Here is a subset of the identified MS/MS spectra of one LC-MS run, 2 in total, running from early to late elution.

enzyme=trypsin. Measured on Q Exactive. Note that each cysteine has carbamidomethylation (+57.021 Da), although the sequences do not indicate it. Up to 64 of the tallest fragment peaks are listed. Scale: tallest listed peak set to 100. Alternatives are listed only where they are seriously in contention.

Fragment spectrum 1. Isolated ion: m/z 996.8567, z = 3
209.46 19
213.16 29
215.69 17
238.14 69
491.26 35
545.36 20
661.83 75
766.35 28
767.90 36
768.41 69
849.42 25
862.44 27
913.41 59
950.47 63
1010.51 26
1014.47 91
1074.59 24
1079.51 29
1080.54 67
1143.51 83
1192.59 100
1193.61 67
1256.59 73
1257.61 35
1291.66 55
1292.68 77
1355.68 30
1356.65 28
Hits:
  VLPISIHGDAAFAGQGVVLETFQM(ox)SQTR: 0.90
Identified fragments:
209.46 19 n/a
213.16 29 b2+
215.69 17 n/a
238.14 69 n/a
491.26 35 y4+
545.36 20 n/a
661.83 75 n/a
766.35 28 y6+
767.90 36 b16++
768.41 69 n/a
849.42 25 y7-CH4SO+
862.44 27 n/a
913.41 59 y7+
950.47 63 y8-CH4SO+
1010.51 26 n/a
1014.47 91 y8+
1074.59 24 b11+
1079.51 29 y9-CH4SO+
1080.54 67 n/a
1143.51 83 y9+
1192.59 100 y10-CH4SO+
1193.61 67 n/a
1256.59 73 y10+
1257.61 35 n/a
1291.66 55 y11-CH4SO+
1292.68 77 b13+
1355.68 30 y11+
1356.65 28 n/a

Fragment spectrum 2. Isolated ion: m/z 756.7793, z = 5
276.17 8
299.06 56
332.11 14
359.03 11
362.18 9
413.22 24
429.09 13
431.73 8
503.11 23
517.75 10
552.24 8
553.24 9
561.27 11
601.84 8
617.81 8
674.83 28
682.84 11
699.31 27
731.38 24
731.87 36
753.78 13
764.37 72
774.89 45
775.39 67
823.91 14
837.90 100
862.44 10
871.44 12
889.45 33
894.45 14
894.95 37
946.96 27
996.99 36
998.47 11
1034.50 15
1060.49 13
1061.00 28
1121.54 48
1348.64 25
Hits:
  HIEDGFNPGARIGYFLTDDLSLNLSYDKTNHTR: 0.90
Identified fragments:
276.17 8 y2+
299.06 56 n/a
332.11 14 n/a
359.03 11 n/a
362.18 9 b3-H2O+
413.22 24 y3+
429.09 13 n/a
431.73 8 n/a
503.11 23 n/a
517.75 10 y8++
552.24 8 b5+
553.24 9 n/a
561.27 11 y9++
601.84 8 n/a
617.81 8 y10++
674.83 28 y11++
682.84 11 b13++
699.31 27 b6+
731.38 24 y12++
731.87 36 y12++ isotope
753.78 13 n/a
764.37 72 b14++
774.89 45 y13++
775.39 67 y13++ isotope
823.91 14 n/a
837.90 100 b15++
862.44 10 n/a
871.44 12 y7+
889.45 33 n/a
894.45 14 b16++
894.95 37 n/a
946.96 27 n/a
996.99 36 y17++
998.47 11 n/a
1034.50 15 y8+
1060.49 13 n/a
1061.00 28 n/a
1121.54 48 y9+
1348.64 25 y11+